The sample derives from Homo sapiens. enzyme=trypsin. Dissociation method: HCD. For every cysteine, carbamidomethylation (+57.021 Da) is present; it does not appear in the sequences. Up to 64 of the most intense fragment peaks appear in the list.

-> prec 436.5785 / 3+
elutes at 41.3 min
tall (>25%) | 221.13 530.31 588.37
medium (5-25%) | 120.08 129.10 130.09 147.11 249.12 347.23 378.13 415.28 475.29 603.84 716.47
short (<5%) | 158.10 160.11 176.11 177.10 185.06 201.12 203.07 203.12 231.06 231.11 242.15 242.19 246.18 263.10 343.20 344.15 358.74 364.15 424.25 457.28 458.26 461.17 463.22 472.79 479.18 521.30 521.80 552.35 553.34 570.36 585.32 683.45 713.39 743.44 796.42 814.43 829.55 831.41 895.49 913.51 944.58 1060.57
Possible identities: {"TFDDLKIQTVK": "99%"}
Mods: none
Monoisotopic mass: 1306.7133 Da
Error: +0.3 ppm
Intensity explained: 90%
Backbone bonds with an ion: 10 of 10
Protein: Oxidized low-density lipoprotein receptor 1 (OLR1, P78380)
Protein positions: 2-12
Measured neutral mass: 1306.714 Da
Labelled peaks: 147.11 y1, 246.18 y2, 347.23 y3, 475.29 y4, 588.37 y5, 716.47 y6, 358.74 y6^2, 829.55 y7, 415.28 y7^2, 944.58 y8, 472.79 y8^2, 530.31 y9^2, 603.84 y10^2, 249.12 b2, 364.15 b3, 479.18 b4, 129.10 y1-18, 130.09 y1-17, 457.28 y4-18, 458.26 y4-17, 570.36 y5-18, 521.30 y9-18^2, 521.80 y9-17^2, 231.11 b2-18, 461.17 b4-18, 221.13 a2, 201.12 internal TV, 203.07 internal DD-28, 231.06 internal DD, 242.15 internal IQ, 242.19 internal LK, 263.10 internal FD, 343.20 internal IQT, 344.15 internal DDL, 378.13 internal FDD, 120.08 imm. F